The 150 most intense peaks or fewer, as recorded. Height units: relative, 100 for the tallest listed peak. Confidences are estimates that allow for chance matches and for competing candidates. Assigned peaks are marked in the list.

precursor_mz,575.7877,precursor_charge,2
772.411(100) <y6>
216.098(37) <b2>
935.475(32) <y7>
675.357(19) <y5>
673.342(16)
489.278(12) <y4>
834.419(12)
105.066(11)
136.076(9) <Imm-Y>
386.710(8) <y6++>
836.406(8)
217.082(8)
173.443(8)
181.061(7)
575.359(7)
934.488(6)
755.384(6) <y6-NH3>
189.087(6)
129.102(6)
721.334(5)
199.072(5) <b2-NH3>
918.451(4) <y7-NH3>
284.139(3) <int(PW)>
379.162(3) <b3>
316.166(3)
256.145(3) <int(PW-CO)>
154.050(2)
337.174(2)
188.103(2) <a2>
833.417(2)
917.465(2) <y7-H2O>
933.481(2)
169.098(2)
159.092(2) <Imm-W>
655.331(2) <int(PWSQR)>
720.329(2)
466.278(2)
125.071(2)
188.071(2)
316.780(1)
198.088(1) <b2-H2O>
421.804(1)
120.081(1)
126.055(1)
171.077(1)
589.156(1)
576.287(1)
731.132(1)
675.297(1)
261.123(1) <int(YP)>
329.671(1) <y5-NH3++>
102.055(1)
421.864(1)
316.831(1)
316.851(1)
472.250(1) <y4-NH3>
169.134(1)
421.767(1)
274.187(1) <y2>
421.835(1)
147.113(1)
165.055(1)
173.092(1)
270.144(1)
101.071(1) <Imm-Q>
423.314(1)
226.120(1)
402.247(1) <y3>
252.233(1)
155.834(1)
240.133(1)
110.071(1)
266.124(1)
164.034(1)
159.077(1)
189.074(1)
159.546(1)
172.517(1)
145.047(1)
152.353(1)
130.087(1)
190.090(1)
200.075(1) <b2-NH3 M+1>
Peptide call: SQYPWSQRV [99%]
PTMs: none
Calculated monoisotopic mass: 1149.5567 Da
Precursor error: +3.6 ppm
Intensity explained: 63%
Bonds covered: 6 of 8
Source protein: LIM domain kinase 1 (LIMK1, P53667)
Location: 430-438

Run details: The material is from Homo sapiens. Was there a digestion step? No, the peptides were measured without protease treatment. These spectra were measured on Orbitrap Fusion.